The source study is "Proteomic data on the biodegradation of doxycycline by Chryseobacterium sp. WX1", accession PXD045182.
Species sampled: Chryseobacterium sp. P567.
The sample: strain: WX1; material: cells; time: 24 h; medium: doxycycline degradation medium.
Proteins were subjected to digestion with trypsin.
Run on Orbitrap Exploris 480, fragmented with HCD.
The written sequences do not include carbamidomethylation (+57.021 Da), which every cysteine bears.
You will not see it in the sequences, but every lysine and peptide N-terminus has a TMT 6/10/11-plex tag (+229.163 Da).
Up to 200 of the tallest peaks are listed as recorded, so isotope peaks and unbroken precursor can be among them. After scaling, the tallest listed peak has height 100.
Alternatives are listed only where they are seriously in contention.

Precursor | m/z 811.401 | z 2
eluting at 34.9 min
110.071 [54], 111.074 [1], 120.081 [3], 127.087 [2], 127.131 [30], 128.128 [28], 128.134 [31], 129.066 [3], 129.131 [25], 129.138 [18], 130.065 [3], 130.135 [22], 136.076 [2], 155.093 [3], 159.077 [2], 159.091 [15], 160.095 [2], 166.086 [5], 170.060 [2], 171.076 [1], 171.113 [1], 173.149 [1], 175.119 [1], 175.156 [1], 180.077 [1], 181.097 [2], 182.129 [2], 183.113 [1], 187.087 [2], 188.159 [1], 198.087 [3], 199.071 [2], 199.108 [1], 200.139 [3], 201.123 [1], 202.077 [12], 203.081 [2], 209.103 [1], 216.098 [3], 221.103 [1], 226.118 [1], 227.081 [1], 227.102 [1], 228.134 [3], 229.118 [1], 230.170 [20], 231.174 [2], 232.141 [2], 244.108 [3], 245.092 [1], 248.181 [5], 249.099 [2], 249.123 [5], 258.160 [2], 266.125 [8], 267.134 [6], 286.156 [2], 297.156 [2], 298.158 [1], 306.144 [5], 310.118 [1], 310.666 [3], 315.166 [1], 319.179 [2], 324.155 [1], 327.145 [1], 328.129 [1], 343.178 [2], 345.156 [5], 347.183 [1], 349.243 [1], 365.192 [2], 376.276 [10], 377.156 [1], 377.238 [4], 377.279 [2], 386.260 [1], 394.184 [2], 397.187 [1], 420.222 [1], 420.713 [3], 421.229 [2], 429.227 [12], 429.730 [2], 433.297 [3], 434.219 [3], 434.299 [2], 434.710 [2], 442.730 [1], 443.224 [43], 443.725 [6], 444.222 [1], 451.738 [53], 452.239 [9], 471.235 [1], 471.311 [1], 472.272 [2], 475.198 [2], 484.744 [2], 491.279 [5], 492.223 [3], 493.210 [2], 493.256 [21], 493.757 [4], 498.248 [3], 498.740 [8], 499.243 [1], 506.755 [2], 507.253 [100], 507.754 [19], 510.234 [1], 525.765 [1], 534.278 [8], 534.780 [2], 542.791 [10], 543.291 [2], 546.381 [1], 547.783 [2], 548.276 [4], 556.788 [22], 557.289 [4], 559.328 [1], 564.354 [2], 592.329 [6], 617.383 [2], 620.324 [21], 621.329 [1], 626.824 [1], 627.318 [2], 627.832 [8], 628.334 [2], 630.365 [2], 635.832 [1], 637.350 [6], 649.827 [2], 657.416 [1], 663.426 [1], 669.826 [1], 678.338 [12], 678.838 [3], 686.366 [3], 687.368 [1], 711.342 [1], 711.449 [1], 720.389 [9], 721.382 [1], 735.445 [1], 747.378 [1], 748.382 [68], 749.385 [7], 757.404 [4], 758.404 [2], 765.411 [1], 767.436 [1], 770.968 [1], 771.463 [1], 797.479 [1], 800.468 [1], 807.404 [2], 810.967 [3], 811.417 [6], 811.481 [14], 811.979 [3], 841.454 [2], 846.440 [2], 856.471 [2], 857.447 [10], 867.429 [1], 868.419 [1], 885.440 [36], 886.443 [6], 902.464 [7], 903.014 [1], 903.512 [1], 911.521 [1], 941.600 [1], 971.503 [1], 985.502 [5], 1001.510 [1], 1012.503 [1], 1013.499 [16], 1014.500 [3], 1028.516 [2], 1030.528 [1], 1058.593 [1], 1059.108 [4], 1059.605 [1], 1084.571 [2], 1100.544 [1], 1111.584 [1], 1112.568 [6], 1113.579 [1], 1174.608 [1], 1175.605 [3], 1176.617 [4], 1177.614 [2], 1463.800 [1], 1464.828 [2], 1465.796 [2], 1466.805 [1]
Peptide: FNEQHQVWGTF
Chance of being right: 99%
PTMs: only the fixed ones; Molecular formula: C73[13C]4H105N18[15N]O20; Bond coverage: 10 of 10; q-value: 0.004; Measured neutral mass: 1620.787 Da; Termini: one end was not made by the enzyme; Stretches of unproven order: none
Matched peaks:
b6²⁺	507.253
b4	748.382
H immonium	110.071
b5²⁺	443.224
b5	885.440
reporter	128.134
reporter	127.131
reporter	128.128
reporter	129.131
reporter	130.135
b7²⁺	556.788
b3	620.324
intact tag	230.170
b6²⁺ iso1	507.754
reporter	129.138
b6	1013.499
W immonium	159.091
b9²⁺	678.338
a5	857.447
a4	720.389
b6-NH3²⁺	498.740
internal-QH	266.125
b4 iso1	749.385
b5²⁺ iso1	443.725
b5 iso1	886.443
y2	267.134
b7	1112.568
a3	592.329
b2	491.279
a6	985.502
y2-H2O	249.123
y1	166.086
y3-H2O	306.144
internal-WGT	345.156
b1	377.238
b7²⁺ iso1	557.289
b7-NH3²⁺	548.276
F immonium	120.081
b6-H2O²⁺	498.248
internal-WG	244.108
b5-H2O²⁺	434.219
y4-H2O	492.223
b6 iso1	1014.500
internal-QV-CO	200.139
internal-QV	228.134
b9²⁺ iso1	678.838
b5-NH3²⁺	434.710
internal-GT	159.077
internal-VW	286.156
b7-H2O²⁺	547.783
a7	1084.571
W immonium iso1	160.095
internal-HQV	365.192
internal-VWG	343.178
internal-VW-CO	258.160
intact tag iso1	231.174
internal-QHQ	394.184
b8²⁺	649.827
b3 iso1	621.329
b6-NH3²⁺ iso1	499.243
y4	510.234
b9-NH3²⁺	669.826
y3	324.155
a1	349.243
b7 iso1	1113.579
b5-H2O	867.429
b5-NH3	868.419
H immonium iso1	111.074
internal-QVWG	471.235
internal-VWGT	444.222
internal-WGT-H2O	327.145